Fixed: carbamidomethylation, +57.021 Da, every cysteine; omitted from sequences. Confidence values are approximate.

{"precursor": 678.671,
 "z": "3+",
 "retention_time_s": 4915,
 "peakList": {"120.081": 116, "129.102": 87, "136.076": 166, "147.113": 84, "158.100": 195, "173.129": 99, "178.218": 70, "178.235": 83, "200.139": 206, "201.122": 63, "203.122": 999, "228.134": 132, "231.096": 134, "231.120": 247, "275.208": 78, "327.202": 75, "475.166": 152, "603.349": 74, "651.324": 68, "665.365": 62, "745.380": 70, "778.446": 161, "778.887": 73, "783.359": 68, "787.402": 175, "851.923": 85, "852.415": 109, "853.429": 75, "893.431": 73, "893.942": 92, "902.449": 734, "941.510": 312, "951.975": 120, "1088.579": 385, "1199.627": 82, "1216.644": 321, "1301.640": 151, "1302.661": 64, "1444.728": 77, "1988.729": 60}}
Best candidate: MVTEEDIQFYVQEFKK (prob. 0.99)
Elemental formula: C93H140N20O29S
Theoretical neutral mass: 2032.9816 Da
Matched intensity: 80%
Bonds covered: 11 of 15
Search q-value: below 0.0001
Fragment ions:
* 120.081 = immonium F
* 129.102 = y(1)-18
* 136.076 = immonium Y
* 147.113 = y(1)
* 173.129 = VT-28 internal
* 200.139 = VQ-28 internal
* 201.122 = VT internal
* 203.122 = a(2)
* 228.134 = VQ internal
* 231.096 = TE internal
* 231.120 = b(2)
* 275.208 = y(2)
* 475.166 = TEED internal
* 665.365 = y(10)(2+)
* 778.446 = y(6)
* 778.887 = y(12)-17(2+)
* 787.402 = y(12)(2+)
* 851.923 = y(13)(2+)
* 893.431 = y(14)-18(2+)
* 893.942 = y(14)-17(2+)
* 902.449 = y(14)(2+)
* 941.510 = y(7)
* 951.975 = y(15)(2+)
* 1088.579 = y(8)
* 1216.644 = y(9)

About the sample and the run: Cleaved with trypsin. For these measurements the instrument was Orbitrap Fusion Lumos and fragmentation was done by HCD.